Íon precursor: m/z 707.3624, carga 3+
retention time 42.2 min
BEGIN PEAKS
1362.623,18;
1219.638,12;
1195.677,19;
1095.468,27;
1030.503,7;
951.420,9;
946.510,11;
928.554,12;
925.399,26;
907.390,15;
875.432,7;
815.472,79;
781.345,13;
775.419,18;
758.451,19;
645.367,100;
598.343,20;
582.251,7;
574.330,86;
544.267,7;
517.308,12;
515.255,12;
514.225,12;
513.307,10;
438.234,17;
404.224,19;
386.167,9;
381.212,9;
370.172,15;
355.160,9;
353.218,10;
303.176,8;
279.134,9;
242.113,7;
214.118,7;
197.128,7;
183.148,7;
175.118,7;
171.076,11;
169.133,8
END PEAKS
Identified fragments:
- y1 +R, 175.118
- y3 +GA, 303.176
- y4 +T, 404.224
- y5 +I, 517.308
- y6 +G, 574.330
- y7 +A, 645.367
- y8 +I, 758.451
- y9 +G, 815.472
- y10 +L, 928.554
- y11++ +P, 513.307
- y13 +P[+15.9949]G, 1195.677
- y13++, 598.343
- y17++, 775.419
- b5, 386.167
- b6 +Q, 514.225
- b11, 925.399
- b13 +P[+15.9949]G, 1095.468
- b16 +PLG, 1362.623
- b11-H2O, 907.390
- internal P[+15.9949]G, 171.076
- internal P[+15.9949]GA, 242.113
- internal P[+15.9949]P[+15.9949]GA, 355.160
- internal P[+15.9949]GAQ, 370.172
- internal P[+15.9949]GPL, 381.212
- internal P[+15.9949]GPLG, 438.234
First choice: GSP[+15.9949]GAQGP[+15.9949]P[+15.9949]GAP[+15.9949]GPLGIAGITGAR
Match confidence: tentative
Neutral mass: 2119.065 Da

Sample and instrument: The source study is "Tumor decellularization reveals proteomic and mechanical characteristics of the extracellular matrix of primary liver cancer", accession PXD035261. Sample: Homo sapiens. Proteolysis: trypsin. Acquisition details: instrument Orbitrap Fusion Lumos, fragmentation HCD.